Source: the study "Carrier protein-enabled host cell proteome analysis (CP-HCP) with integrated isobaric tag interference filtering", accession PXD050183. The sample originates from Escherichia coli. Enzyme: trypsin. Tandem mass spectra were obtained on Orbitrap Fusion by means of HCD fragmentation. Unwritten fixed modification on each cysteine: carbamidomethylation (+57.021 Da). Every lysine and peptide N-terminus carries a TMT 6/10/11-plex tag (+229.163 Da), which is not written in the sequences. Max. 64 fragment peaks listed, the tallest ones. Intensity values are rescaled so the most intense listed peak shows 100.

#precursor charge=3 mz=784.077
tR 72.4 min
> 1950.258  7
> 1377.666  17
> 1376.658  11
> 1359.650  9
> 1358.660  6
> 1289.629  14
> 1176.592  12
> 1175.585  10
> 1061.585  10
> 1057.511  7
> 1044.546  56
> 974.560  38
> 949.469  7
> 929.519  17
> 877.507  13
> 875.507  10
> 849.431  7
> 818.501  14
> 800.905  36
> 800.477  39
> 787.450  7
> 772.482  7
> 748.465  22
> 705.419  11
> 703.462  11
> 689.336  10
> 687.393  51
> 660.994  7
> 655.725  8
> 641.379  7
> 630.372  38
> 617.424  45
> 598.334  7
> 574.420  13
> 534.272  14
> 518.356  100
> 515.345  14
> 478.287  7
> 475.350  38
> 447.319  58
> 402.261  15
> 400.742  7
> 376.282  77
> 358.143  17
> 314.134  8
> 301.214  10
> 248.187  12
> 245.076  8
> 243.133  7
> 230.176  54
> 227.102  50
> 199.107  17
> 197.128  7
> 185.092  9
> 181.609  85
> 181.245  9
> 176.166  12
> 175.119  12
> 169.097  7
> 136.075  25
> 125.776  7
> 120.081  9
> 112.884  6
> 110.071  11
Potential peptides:
* ATIDGLEN[+0.9840]MNSPEMVAAK, 99%
PTMs: deamidation on N8 | Monoisotopic mass: 2349.1962 Da | Share of listed intensity explained: 62% | Bonds covered: 17 of 17 | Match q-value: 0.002 | Source protein: Small ribosomal subunit protein uS5 (rpsE, P0A7W3) | Measured neutral mass: 2349.209 Da
Annotation: 376.28 is y1 +K; 447.32 is y2 +A; 518.36 is y3 +A; 617.42 is y4 +V; 748.47 is y5 +M; 877.51 is y6 +E; 974.56 is y7 +P; 1061.59 is y8 +S; 301.21 is b1 +A; 402.26 is b2 +T; 515.35 is b3 +I; 630.37 is b4 +D; 687.39 is b5 +G; 800.48 is b6 +L; 929.52 is b7 +E; 1044.55 is b8 +N[+0.9840]; 1175.59 is b9 +M; 1289.63 is b10 +N; 1376.66 is b11 +S; 1358.66 is b11-H2O; 1359.65 is b11-NH3; 772.48 is a6; 185.09 is internal-SP; 199.11 is internal-PE-CO; 227.10 is internal-PE; 245.08 is internal-EN[+0.9840]; 314.13 is internal-SPE; 358.14 is internal-PEM; 1176.59 is b9 iso1; 1377.67 is b11 iso1